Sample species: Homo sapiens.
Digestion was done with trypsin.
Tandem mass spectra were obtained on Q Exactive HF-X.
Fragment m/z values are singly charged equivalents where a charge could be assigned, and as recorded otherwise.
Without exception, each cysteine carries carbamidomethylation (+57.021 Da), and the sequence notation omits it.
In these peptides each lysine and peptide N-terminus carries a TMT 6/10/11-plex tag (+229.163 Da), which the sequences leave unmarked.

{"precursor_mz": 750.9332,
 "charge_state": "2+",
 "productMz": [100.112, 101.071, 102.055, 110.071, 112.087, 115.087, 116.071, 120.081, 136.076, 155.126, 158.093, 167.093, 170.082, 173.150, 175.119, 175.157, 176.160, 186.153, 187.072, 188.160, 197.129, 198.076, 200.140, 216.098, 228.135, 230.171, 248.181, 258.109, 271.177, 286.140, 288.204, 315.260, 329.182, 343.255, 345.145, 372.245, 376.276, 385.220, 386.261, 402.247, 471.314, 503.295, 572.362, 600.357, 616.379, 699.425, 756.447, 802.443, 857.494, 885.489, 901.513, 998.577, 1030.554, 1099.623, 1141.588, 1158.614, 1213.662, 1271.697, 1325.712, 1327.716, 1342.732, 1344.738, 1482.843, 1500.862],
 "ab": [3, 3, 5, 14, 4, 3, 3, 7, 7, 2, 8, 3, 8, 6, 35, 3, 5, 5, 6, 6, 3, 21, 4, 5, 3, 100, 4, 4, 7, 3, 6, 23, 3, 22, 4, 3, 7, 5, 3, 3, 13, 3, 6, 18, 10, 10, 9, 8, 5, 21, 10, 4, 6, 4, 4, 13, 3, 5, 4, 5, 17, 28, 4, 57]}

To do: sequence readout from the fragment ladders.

Given a precursor m/z of 750.9332 and a charge of 2+, the neutral mass equals 1499.852 Da.

y fragments, read from the C-terminus, starting with one water and one proton (19.018):
y1 175.119: +156.101 = R
y2 288.204: +113.085 = L/I
y3 402.247: +114.043 = N
y4 503.295: +101.048 = T
y5 616.379: +113.084 = L/I
y(n) 802.443: +186.064 = perhaps W, or A + D, or E + G (order unknown)
y(n) 901.513: +99.070 = V
y(n) 1030.554: +129.041 = E
y(n) 1158.614: +128.060 = Q
The gap from the last y ion to the whole peptide (MH+) is 342.25, which corresponds to L/I with the terminal +229.16

b series, N-terminal end first, starting from the mass of a proton (1.007):
b1 343.255: +342.248 = L/I with the terminal +229.16
b2 471.314: +128.059 = Q
b3 600.357: +129.043 = E
b4 699.425: +99.068 = V
b5 756.447: +57.022 = G
b6 885.489: +129.042 = E
b7 998.577: +113.088 = L/I
b8 1099.623: +101.046 = T
b9 1213.662: +114.039 = N
Subtracting water and the last b ion from MH+: 269.19 = perhaps L/I + R (order unknown)

The match is IQEVGEITNLR (calculated mass 1499.851 Da). Caveat: nothing in these steps tells L from I.

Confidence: 99%
Annotation: 101.071 = Imm-Q | 102.055 = Imm-E | 112.087 = Imm-R-NH3 | 158.093 = y1-NH3 | 175.119 = y1 | 230.171 = intact tag | 271.177 = y2-NH3 | 286.140 = internal EVG | 288.204 = y2 | 315.260 = a1 | 329.182 = internal ITN | 343.255 = b1 | 385.220 = y3-NH3 | 402.247 = y3 | 471.314 = b2 | 503.295 = y4 | 572.362 = a3 | 600.357 = b3 | 616.379 = y5 | 699.425 = b4 | 756.447 = b5 | 802.443 = y7 | 857.494 = a6 | 885.489 = b6 | 901.513 = y8 | 998.577 = b7 | 1030.554 = y9 | 1099.623 = b8 | 1141.588 = y10-NH3 | 1158.614 = y10 | 1213.662 = b9 | 1500.862 = p